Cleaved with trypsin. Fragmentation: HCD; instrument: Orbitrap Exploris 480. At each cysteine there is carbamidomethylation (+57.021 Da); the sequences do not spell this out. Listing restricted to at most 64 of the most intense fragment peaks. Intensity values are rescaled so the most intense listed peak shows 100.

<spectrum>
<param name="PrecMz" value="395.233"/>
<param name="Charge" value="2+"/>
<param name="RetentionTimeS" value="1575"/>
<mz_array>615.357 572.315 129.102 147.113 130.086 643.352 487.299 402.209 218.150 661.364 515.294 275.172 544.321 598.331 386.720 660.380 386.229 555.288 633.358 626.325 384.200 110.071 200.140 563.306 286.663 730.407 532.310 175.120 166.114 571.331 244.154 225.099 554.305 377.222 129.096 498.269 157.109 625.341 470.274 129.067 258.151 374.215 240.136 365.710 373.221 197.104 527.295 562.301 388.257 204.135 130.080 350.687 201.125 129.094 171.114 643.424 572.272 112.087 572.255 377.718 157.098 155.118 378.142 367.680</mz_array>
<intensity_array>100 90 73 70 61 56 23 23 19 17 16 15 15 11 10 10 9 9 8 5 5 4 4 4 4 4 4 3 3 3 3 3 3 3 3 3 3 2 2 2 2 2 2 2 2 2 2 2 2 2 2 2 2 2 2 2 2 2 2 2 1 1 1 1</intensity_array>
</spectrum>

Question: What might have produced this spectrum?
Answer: RTGSLGAK (confidence 99%)

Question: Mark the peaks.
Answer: 147.113 y1, 218.150 y2, 275.172 y3, 388.257 y4, 532.310 y6, 633.358 y7, 402.209 b4, 515.294 b5, 572.315 b6, 286.663 b6++, 643.352 b7, 129.102 y1-H2O, 130.086 y1-NH3, 200.140 y2-H2O, 201.125 y2-NH3, 384.200 b4-H2O, 498.269 b5-NH3, 554.305 b6-H2O, 555.288 b6-NH3, 625.341 b7-H2O, 626.325 b7-NH3, 374.215 a4, 487.299 a5, 544.321 a6, 615.357 a7, 386.229 precursor-H2O++, 386.720 precursor-NH3++, 129.067 int(GA), 171.114 int(LG), 112.087 imm. R-NH3

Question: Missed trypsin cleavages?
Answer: It contains 1, located after R1.

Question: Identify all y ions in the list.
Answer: y1, y2, y3, y4, y6 and y7.